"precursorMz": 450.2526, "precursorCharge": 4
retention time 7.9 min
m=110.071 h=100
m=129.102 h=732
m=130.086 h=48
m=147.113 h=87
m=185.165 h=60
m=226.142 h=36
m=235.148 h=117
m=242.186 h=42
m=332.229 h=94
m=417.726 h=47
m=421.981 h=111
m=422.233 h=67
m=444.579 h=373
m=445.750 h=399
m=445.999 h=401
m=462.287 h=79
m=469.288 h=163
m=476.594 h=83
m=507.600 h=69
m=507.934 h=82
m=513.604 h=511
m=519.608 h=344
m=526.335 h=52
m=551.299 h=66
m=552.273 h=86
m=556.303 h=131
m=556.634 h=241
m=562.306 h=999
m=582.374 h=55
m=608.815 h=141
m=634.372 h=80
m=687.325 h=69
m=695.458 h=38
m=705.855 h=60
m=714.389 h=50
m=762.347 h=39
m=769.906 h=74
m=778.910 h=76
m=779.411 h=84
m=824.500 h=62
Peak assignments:
H immonium 110.071
y1-H2O 129.102
y1-NH3 130.086
y1 147.113
y4(2+) 235.148
b2 242.186
y3 332.229
y14(4+) 421.981
y14(4+)+i 422.233
precursor-H2O(4+) 445.750
precursor-NH3(4+) 445.999
y8(2+) 462.287
y4 469.288
y12(3+) 476.594
y13(3+) 519.608
y9(2+) 526.335
b14(3+) 551.299
b9(2+) 552.273
y14(3+) 562.306
y5 582.374
b10(2+) 608.815
y11(2+) 634.372
y6 695.458
y12(2+) 714.389
y13-H2O(2+) 769.906
y13(2+) 778.910
y13(2+)+i 779.411
y7 824.500
Assignment: IKEC[Carbamidomethyl]SEKVELIHGKK
Estimated probability: 0.99
Close rivals: n/a
PTMs: carbamidomethylation on C4 | Elemental formula: C78H136N22O24S | Calculated mass: 1796.9819 Da | Cleavages seen: 12 of 14 | Organism: Homo sapiens | Neutral mass: 1796.981 Da

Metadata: The origin of the sample is Homo sapiens. Conditions of this sample: clinical group: histologically normal; time: fetal; material: ovary; extract: basic reversed-phase peptide fractionation; method: basic reversed-phase fractionation, LTQ Orbitrap Velos; fraction: 01. The sample was digested using trypsin. Ion dissociation was performed by HCD.